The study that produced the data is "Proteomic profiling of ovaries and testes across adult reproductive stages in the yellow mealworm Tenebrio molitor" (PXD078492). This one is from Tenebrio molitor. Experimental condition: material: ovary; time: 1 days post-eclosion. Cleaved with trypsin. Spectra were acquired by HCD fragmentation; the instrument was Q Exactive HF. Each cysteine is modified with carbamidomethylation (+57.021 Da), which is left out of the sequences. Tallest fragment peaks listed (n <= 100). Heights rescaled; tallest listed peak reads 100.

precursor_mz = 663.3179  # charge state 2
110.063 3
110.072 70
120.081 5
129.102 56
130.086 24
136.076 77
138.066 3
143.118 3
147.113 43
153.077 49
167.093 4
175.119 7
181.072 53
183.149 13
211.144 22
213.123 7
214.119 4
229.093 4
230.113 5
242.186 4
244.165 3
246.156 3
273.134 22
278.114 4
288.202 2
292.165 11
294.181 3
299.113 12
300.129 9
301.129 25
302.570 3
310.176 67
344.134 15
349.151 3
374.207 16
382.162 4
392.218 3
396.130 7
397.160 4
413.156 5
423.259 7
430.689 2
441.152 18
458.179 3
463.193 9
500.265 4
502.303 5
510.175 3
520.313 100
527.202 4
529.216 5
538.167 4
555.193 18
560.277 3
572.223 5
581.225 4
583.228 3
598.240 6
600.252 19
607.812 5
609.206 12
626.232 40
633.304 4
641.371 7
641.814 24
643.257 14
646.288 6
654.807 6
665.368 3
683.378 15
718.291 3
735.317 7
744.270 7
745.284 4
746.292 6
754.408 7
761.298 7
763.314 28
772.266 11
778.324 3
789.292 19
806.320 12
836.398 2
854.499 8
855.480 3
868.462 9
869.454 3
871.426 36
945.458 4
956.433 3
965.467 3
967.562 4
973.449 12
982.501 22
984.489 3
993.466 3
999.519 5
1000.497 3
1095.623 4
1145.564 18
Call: (carb)-HYNNAYPLYK
Confidence: 0.90
Other contenders: none
Mods: carbamylation on the N-terminus | Theoretical neutral mass: 1324.6200 Da | Mass error: +0.9 ppm | Share of listed intensity explained: 67% | Bond coverage: 9 of 9 | Order taken from the database: none
Identified fragments: 110.07 Imm-H; 129.10 y(1)-18; 130.09 y(1)-17; 136.08 Imm-Y; 147.11 y(1); 153.08 a(1); 181.07 b(1); 183.15 int. PL-28; 211.14 int. PL; 229.09 int. NN; 278.11 int. YN; 292.17 y(2)-18; 300.13 int. NNA; 310.18 y(2); 344.13 b(2); 349.15 int. NAY; 374.21 int. YPL; 423.26 y(3); 441.15 b(3)-17; 458.18 b(3); 463.19 int. YNNA; 502.30 y(4)-18; 520.31 y(4); 555.19 b(4)-17; 572.22 b(4); 626.23 b(5)-17; 643.26 b(5); 654.81 parent-17^2+; 683.38 y(5); 754.41 y(6); 778.32 a(6); 789.29 b(6)-17; 806.32 b(6); 868.46 y(7); 965.47 y(8)-17; 982.50 y(8); 1145.56 y(9)